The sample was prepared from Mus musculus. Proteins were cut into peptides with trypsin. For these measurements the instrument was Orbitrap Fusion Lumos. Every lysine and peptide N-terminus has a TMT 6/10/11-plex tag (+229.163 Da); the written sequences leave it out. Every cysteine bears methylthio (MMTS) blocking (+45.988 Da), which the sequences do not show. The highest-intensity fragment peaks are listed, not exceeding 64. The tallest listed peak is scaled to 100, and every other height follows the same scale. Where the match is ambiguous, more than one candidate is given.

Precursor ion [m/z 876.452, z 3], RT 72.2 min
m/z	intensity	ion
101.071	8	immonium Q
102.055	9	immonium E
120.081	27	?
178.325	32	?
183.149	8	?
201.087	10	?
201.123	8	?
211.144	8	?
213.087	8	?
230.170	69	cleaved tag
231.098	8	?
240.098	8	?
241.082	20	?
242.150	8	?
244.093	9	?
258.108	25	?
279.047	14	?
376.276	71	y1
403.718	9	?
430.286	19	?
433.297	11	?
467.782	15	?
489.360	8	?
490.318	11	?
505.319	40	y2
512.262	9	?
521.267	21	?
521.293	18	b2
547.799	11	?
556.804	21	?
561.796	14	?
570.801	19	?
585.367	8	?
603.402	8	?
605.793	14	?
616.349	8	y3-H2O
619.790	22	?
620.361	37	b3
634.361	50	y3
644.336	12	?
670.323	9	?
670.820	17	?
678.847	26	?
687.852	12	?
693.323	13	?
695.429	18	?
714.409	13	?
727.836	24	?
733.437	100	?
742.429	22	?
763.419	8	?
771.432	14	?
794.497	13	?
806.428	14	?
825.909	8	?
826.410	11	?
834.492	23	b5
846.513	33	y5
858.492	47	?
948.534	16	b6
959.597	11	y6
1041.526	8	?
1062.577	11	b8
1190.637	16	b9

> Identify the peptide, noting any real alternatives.
* YQVITNGGQCEAELIVEEK (confidence 99%)

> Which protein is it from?
Myosin-binding protein C, fast-type (Mybpc2, Q5XKE0), residues 414 to 432.

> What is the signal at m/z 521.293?
The peak at m/z 521.293 is the ion b2, which here means the first 2 residues (YQ), charge 1+.

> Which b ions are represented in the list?
b2, b3, b5, b6, b8 and b9.